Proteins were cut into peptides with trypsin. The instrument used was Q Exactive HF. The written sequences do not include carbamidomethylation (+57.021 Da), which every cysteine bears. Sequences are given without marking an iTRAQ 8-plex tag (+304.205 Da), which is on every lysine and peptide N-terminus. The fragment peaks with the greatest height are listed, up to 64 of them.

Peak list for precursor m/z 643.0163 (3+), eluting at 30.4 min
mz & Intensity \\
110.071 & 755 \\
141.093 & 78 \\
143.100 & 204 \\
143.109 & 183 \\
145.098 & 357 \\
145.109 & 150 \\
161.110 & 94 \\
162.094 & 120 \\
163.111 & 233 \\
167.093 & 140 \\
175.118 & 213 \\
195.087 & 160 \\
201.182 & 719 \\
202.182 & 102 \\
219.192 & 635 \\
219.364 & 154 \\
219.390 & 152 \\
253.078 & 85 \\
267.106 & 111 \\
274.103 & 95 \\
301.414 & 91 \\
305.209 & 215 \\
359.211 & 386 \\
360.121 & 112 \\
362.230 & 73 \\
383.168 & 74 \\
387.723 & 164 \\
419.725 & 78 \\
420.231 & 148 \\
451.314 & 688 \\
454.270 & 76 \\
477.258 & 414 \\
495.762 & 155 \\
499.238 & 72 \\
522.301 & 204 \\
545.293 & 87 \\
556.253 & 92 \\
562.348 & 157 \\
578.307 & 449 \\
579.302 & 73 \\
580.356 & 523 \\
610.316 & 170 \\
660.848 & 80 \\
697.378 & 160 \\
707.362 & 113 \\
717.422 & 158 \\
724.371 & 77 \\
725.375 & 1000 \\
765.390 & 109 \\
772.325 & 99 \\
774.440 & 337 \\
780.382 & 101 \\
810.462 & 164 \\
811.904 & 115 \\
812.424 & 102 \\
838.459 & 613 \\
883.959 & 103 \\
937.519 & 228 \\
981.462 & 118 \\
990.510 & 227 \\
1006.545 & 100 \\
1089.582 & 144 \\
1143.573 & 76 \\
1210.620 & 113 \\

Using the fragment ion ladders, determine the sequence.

From precursor m/z 643.0163 and charge 3+, the neutral mass comes to 1926.027 Da.

The y-ion series, read from the C-terminus, with a start of 19.018 (water plus a proton):
y1 451.314: +432.296 = K(+304.21)
y2 580.356: +129.042 = E
y3 717.422: +137.066 = H
y4 774.440: +57.018 = G
y6 990.510: +216.070 = a gap consistent with D + T, or E + S
y7 1089.582: +99.072 = V
Last y ion to MH+: 837.45 = unidentified residues

b fragments, read from the N-terminus, starting with one proton (1.007):
b1 362.230: +361.223 = G with the terminal +304.21
b2 477.258: +115.028 = D
b3 578.307: +101.049 = T
b4 725.375: +147.068 = F
b5 838.459: +113.084 = L/I
b6 937.519: +99.060 = V
b(n) 1210.620: +273.101 = a gap consistent with C(+57.02) + L/I, or S + W
Between the last b ion and the whole peptide (MH+ - H2O): 698.40 = unidentified residues

That gives GDTFLV[216.070]GHEK; these steps do not settle the rest. Mass does not tell L from I, so L stands for either.

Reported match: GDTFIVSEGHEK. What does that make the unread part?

SE accounts for the 216.070 gap (calc. 216.075).
Its calculated mass is 1926.031 Da, and the precursor gives 1926.027.

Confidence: 0.99
Interpreted peaks: [(110.071, "immonium H"), (167.093, "internal-GH-CO"), (195.087, "internal-GH"), (267.106, "internal-HE"), (274.103, "internal-SEG"), (305.209, "tag ion"), (359.211, "y3 2+"), (362.230, "b1"), (387.723, "y4 2+"), (451.314, "y1"), (477.258, "b2"), (495.762, "y6 2+"), (545.293, "y7 2+"), (562.348, "y2-H2O"), (578.307, "b3"), (580.356, "y2"), (697.378, "a4"), (707.362, "b4-H2O"), (717.422, "y3"), (725.375, "b4"), (774.440, "y4"), (810.462, "a5"), (838.459, "b5"), (937.519, "b6"), (990.510, "y6"), (1006.545, "b7-H2O"), (1089.582, "y7"), (1210.620, "b9")]